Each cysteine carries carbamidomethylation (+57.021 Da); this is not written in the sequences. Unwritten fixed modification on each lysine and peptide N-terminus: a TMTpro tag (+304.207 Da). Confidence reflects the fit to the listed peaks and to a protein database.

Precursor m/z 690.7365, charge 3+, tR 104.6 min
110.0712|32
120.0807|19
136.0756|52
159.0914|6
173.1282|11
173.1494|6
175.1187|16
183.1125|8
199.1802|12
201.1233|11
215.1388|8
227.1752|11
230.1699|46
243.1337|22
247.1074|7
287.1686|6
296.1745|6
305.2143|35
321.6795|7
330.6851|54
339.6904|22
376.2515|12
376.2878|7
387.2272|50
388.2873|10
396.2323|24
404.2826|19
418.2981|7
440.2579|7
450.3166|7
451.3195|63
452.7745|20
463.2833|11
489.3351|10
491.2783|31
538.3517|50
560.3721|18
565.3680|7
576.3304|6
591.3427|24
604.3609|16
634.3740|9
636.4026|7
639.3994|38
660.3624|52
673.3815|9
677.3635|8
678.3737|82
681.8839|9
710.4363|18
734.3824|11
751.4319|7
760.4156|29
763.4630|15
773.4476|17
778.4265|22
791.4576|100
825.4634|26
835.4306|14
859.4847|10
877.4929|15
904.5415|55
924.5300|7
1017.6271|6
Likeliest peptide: GTQSLLLEVDATSK
Confidence in the match: 99%
Lower-ranked matches: none in contention
Modified residues: only the fixed ones; Chemical formula: C78[13C]14H158N18[15N]4O30; Calculated mass: 2069.1865 Da; Bond coverage: 12 of 13; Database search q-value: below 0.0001; Protein's organism: Homo sapiens; Order not fixed by the main ion series: G1-T2
Peak labels:
int. SL-CO 173.1282
int. SL-H2O 183.1125
int. LL-CO 199.1802
int. SL 201.1233
int. LE-CO 215.1388
int. LL 227.1752
int. LE 243.1337
intact tag 305.2143
y1 451.3195
b2 463.2833
y2 538.3517
b3 591.3427
y3 639.3994
b4-H2O 660.3624
b4 678.3737
y4 710.4363
a5 763.4630
b5-H2O 773.4476
b5 791.4576
y5 825.4634
b6 904.5415
y6 924.5300
b7 1017.6271

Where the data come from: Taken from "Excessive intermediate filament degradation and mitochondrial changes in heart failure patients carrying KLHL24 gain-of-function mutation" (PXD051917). Taxon: Homo sapiens. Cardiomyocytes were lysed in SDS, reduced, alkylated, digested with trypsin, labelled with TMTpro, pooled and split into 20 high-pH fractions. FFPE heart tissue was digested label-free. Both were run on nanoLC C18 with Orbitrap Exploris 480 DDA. Proteins were proteolysed with trypsin. For these measurements the instrument was Orbitrap Exploris 480 and fragmentation was done by HCD.